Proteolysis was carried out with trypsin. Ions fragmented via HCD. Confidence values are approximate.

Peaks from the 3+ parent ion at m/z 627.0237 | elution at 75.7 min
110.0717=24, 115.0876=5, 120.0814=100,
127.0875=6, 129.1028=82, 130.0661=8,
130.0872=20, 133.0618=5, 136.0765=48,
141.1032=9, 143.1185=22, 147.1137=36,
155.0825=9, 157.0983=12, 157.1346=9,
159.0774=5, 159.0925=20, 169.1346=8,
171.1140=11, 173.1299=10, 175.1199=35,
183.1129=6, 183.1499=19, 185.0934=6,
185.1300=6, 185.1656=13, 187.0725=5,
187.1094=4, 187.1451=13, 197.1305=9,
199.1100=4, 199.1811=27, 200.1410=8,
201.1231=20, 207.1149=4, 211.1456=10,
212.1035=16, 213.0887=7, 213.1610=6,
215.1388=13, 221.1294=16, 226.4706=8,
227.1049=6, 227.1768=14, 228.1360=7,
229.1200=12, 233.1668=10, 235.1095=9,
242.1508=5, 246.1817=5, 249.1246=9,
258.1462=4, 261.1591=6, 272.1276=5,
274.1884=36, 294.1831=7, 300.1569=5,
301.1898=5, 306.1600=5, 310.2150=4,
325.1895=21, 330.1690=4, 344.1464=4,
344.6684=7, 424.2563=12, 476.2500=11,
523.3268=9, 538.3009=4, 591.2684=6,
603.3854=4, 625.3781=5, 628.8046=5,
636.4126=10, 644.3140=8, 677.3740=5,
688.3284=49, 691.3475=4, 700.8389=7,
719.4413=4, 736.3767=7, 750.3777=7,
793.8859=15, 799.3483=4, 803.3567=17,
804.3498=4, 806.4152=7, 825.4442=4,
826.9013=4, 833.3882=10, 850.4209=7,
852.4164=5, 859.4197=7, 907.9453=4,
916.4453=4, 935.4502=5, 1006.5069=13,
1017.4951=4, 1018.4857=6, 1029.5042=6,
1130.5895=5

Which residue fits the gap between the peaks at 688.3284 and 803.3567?
The observed gap, 115.0283, agrees with the residue mass of aspartate (D), 115.0269.

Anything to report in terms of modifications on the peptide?
Modifications to report: none.

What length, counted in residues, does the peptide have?
Residue count: 17.

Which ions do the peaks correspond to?
175.12 -> y1, 199.18 -> a2, 227.18 -> b2, 274.19 -> y2, 344.67 -> y6^2, 476.25 -> y4, 591.27 -> y5, 688.33 -> y6, 803.36 -> y7, 916.45 -> y8, 1017.50 -> y9, 1130.59 -> y10

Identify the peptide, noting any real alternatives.
ILPNIVVLTIDPDSDVR
Estimated confidence: 0.99
Runners-up: none found